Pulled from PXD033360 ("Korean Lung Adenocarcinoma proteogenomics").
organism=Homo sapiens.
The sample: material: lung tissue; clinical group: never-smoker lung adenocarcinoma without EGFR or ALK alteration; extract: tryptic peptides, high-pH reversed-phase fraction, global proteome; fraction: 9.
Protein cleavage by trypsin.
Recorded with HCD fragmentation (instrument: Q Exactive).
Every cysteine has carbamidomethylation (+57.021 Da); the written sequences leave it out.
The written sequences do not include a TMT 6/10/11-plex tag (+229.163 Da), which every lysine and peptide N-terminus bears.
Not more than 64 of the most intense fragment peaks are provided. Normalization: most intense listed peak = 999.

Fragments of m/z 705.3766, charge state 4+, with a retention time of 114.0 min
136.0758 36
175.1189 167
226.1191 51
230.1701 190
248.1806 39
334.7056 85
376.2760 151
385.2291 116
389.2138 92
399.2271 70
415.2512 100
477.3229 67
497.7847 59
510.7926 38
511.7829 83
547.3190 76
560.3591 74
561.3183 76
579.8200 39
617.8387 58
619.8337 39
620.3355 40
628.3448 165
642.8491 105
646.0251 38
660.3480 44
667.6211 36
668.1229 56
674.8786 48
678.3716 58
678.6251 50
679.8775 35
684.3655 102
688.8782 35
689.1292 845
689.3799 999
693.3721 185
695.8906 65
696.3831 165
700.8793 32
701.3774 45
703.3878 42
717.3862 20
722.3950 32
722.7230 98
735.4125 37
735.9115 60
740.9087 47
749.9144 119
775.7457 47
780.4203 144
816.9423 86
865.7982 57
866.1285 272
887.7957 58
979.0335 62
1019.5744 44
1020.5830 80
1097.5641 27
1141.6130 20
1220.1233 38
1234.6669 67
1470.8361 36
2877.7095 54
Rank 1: GQPREPQVYTLPPSREEM[Oxidation]TK as its M+1 isotope (0.85); none of these (0.15)
Chemical formula: C117[13C]8H203N31[15N]2O38S; Monoisotopic mass: 2816.4897 Da; Intensity explained: 59%; Bonds covered: 11 of 19
Assignments:
376.2760,y1
477.3229,y2
660.3480,y9(2+)
415.2512,b2
334.7056,b4(2+)
399.2271,b5(2+)
511.7829,b7(2+)
561.3183,b8(2+)
642.8491,b9(2+)
693.3721,b10(2+)
749.9144,b11(2+)
646.0251,b15(3+)
560.3591,y3-CH4SO
628.3448,y9-CH4SO(2+)
780.4203,b5-NH3
684.3655,b10-H2O(2+)
740.9087,b11-H2O(2+)
689.1292,precursor-CH4SO(4+)
700.8793,precursor-NH3(4+)
136.0758,Imm-Y
230.1701,tag ion
689.3799,precursor-CH4SO(4+) iso1